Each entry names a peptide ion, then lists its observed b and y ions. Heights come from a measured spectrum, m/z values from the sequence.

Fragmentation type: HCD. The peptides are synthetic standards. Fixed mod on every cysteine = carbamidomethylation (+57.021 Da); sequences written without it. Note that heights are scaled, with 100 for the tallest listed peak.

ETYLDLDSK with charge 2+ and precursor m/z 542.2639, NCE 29
147.1128 4 y1+
231.0975 10 b2+
234.1448 31 y2+
345.6871 2 y6++
349.1718 19 y3+
394.1609 3 b3+
427.2187 8 y7++
462.2558 27 y4+
577.2828 100 y5+
690.3668 60 y6+
853.4302 41 y7+
954.4778 4 y8+

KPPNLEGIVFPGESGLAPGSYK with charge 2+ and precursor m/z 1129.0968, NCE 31
147.1128 2 y1+
226.1550 5 b2+
310.1761 7 y2+
397.2082 5 y3+
454.2296 4 y4+
533.2642 8 y11++
550.3348 3 b5+
551.2824 100 y5+
622.3195 18 y6+
679.3774 6 b6+
689.8719 1 b13++
735.4036 2 y7+
736.3988 2 b7+
761.8986 2 b15++
792.4250 5 y8+
818.4407 1 b16++
849.4828 9 b8+
853.9592 1 b17++
879.4570 6 y9+
948.5513 14 b9+
1016.5229 3 y20++
1056.0441 3 b21++
1065.0493 44 y21++
1095.6198 24 b10+
1162.5739 31 y12+
1309.6423 15 y13+
1378.7366 4 b13+
1408.7107 9 y14+
1465.7686 2 b14+
1522.7900 3 b15+
1578.8163 11 y16+
1635.8740 7 b16+
1706.9113 24 b17+
1820.9429 1 y18+

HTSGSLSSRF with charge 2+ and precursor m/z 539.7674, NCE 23
166.0863 4 y1+
239.1139 75 b2+
326.1459 4 b3+
409.2194 2 y3+
457.2279 12 b9++
471.2380 3 y9++
496.2514 2 y4+
583.2834 4 b6+
609.3355 3 y5+
670.3155 3 b7+
696.3675 3 y6+
753.3890 11 y7+
840.4210 100 y8+
941.4687 52 y9+

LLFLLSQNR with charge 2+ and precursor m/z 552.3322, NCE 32
227.1754 47 b2+
289.1619 4 y2+
374.2438 33 b3+
417.2205 7 y3+
487.3279 5 b4+
504.2525 51 y4+
617.3365 77 y5+
730.4206 56 y6+
877.4890 100 y7+
990.5731 10 y8+

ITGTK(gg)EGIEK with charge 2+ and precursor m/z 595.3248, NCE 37
147.1128 41 y1+
215.1390 33 b2+
276.1554 26 y2+
389.2395 5 y3+
401.2087 9 b7++
409.2243 5 y6++
446.2609 58 y4+
459.7482 28 y7++
488.2589 13 y8++
538.7828 24 y9++
575.3035 56 y5+
801.4101 17 b7+
817.4414 37 y6+
918.4891 25 y7+
975.5106 100 y8+
1076.5582 74 y9+